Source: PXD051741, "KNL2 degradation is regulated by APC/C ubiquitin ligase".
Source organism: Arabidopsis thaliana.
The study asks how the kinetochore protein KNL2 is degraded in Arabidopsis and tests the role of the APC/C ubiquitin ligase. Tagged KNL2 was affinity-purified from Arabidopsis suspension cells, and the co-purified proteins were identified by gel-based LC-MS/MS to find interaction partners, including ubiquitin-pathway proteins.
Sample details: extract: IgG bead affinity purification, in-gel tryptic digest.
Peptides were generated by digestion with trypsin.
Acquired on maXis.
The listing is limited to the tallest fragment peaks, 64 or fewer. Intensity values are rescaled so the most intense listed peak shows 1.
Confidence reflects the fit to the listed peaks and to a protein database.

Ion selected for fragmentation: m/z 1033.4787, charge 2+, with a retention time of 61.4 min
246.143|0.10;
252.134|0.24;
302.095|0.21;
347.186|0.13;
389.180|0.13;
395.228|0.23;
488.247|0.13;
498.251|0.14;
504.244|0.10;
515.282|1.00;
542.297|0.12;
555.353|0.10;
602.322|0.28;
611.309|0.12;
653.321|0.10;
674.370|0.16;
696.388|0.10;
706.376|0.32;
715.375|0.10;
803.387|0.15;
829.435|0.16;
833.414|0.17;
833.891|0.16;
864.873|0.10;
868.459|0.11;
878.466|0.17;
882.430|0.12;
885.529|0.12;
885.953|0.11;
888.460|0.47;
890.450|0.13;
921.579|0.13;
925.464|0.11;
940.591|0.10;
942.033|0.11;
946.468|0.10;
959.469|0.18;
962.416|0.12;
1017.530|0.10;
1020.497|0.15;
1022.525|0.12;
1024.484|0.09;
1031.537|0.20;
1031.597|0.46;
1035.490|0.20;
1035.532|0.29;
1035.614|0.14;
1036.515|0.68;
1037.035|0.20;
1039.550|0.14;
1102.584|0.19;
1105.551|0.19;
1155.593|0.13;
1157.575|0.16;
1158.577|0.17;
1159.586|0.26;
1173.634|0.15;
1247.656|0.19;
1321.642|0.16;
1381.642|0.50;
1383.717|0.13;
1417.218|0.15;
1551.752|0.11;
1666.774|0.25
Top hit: DDAVGGGINYASQEFFFTK (prob. 0.90)
Mods: none | Precursor mass error: -0.0 ppm | Intensity explained: 12%
Annotated peaks:
246.143|0.10 [none];
252.134|0.24 [none];
302.095|0.21 [b3];
347.186|0.13 [none];
389.180|0.13 [none];
395.228|0.23 [y3];
488.247|0.13 [none];
498.251|0.14 [none];
504.244|0.10 [none];
515.282|1.00 [none];
542.297|0.12 [y4];
555.353|0.10 [none];
602.322|0.28 [none];
611.309|0.12 [none];
653.321|0.10 [none];
674.370|0.16 [none];
696.388|0.10 [none];
706.376|0.32 [none];
715.375|0.10 [none];
803.387|0.15 [none];
829.435|0.16 [none];
833.414|0.17 [none];
833.891|0.16 [none];
864.873|0.10 [none];
868.459|0.11 [none];
878.466|0.17 [none];
882.430|0.12 [none];
885.529|0.12 [none];
885.953|0.11 [none];
888.460|0.47 [none];
890.450|0.13 [none];
921.579|0.13 [none];
925.464|0.11 [none];
940.591|0.10 [none];
942.033|0.11 [none];
946.468|0.10 [y7];
959.469|0.18 [none];
962.416|0.12 [b10];
1017.530|0.10 [none];
1020.497|0.15 [none];
1022.525|0.12 [none];
1024.484|0.09 [precursor-H2O^2+];
1031.537|0.20 [none];
1031.597|0.46 [none];
1035.490|0.20 [none];
1035.532|0.29 [none];
1035.614|0.14 [none];
1036.515|0.68 [none];
1037.035|0.20 [none];
1039.550|0.14 [none];
1102.584|0.19 [none];
1105.551|0.19 [none];
1155.593|0.13 [none];
1157.575|0.16 [none];
1158.577|0.17 [none];
1159.586|0.26 [none];
1173.634|0.15 [none];
1247.656|0.19 [none];
1321.642|0.16 [none];
1381.642|0.50 [y11];
1383.717|0.13 [none];
1417.218|0.15 [none];
1551.752|0.11 [y13];
1666.774|0.25 [none]